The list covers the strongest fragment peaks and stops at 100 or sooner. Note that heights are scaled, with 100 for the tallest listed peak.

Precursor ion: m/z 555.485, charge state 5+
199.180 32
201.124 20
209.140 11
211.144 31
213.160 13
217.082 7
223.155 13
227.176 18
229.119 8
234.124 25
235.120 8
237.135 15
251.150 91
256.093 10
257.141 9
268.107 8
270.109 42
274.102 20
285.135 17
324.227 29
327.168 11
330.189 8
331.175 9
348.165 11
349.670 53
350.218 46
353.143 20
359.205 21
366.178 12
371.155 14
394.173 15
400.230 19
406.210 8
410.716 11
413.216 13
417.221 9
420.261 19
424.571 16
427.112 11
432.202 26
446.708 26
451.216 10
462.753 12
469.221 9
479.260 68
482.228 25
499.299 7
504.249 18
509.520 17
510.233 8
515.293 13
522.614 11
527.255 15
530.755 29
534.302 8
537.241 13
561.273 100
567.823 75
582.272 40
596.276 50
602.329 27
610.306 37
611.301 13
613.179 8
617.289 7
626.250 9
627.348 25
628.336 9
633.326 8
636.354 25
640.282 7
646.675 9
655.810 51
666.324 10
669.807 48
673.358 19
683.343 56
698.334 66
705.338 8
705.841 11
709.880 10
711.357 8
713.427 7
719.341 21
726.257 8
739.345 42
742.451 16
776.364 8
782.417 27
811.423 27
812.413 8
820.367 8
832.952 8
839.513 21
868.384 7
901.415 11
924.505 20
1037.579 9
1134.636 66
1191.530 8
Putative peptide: IHVEMEPGDTVFFHPILIHGSGANR
Confidence in the match: 99%
Modifications: none
Molecular formula: C125H189N35O35S
Explained intensity: 57%
Cleavages seen: 18 of 24
Protein: Probable phytanoyl-CoA dioxygenase (ZK550.6, O62515)
Protein positions: 213-237
Order taken from the database: I1-H2, G8-T10, G22-R25
Matched peaks: y6 = 561.273 | b2 = 251.150 | y11²⁺ = 567.823 | b4 = 479.260 | y11 = 1134.636 | y7 = 698.334 | y7²⁺ = 349.670 | b3 = 350.218 | PGD internal = 270.109 | b6 = 739.345 | b5 = 610.306 | IL-CO internal = 199.180 | PI internal = 211.144 | PIL internal = 324.227 | y8 = 811.423 | FFH internal = 432.202 | y12²⁺ = 636.354 | y12-H2O²⁺ = 627.348 | y9 = 924.505 | TV internal = 201.124 | GDT internal = 274.102 | IL internal = 227.176 | y5 = 504.249 | FH internal = 285.135 | y12³⁺ = 424.571 | HV internal = 237.135 | PGDT internal = 371.155 | a2 = 223.155 | y9²⁺ = 462.753 | HVE internal = 366.178 | y14³⁺ = 522.614 | HVE-H2O internal = 348.165 | HV-CO internal = 209.140 | GDT-H2O internal = 256.093 | y13²⁺ = 709.880 | y10 = 1037.579 | y4 = 417.221 | y18³⁺ = 646.675 | FH-CO internal = 257.141 | HP internal = 235.120 | y8²⁺ = 406.210 | VE internal = 229.119 | y15²⁺ = 832.952 | b14²⁺ = 820.367 | DT internal = 217.082 | PGDTVF internal = 617.289

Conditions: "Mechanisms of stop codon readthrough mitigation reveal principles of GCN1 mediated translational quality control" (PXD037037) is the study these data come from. The study covers Caenorhabditis elegans and Homo sapiens. Digestion protease: trypsin. The measurements used Q Exactive HF as the mass spectrometer and HCD for fragmentation.